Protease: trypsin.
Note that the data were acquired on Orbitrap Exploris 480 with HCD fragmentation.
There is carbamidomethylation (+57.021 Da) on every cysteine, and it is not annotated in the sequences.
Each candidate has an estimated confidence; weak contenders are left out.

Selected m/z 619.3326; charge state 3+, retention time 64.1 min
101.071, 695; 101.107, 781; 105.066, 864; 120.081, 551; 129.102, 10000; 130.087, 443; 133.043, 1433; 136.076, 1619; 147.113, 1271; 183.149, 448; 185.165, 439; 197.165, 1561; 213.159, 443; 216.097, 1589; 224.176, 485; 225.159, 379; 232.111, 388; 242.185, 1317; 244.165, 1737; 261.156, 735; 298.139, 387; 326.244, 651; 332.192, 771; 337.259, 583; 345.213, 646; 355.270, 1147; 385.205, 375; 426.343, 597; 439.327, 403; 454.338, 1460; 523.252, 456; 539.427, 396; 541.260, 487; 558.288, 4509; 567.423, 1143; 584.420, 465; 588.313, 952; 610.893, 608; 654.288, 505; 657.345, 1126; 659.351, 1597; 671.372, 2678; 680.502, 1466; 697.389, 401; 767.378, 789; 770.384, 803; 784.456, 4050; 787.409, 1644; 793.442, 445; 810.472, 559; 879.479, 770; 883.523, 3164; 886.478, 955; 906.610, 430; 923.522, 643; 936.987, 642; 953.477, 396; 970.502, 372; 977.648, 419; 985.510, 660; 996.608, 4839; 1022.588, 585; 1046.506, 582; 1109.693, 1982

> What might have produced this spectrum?
QLKPETLCVQAGWTPK (prob. 90%)

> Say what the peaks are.
ion	m/z
y1	147.113
y2	244.165
y3	345.213
y5	588.313
y6	659.351
y7	787.409
y8	886.478
y9	1046.506
b6	697.389
b7	810.472
b8	970.502
y1-H2O	129.102
y1-NH3	130.087
y7-NH3	770.384
y7-H2O^2+	385.205
b7-NH3	793.442
b8-NH3	953.477
a1	101.071
imm K	101.107
imm C(cam)	133.043
Likely also present: KLLVILPEANK, charge 2, m/z 619.40; its peaks: b2 242.185, y2 261.156, y3 332.192, b3 355.270, b4 454.338, y5 558.288, b5 567.423, y6 671.372, b6 680.502, y7 784.456, y8 883.523, y9 996.608, y10 1109.693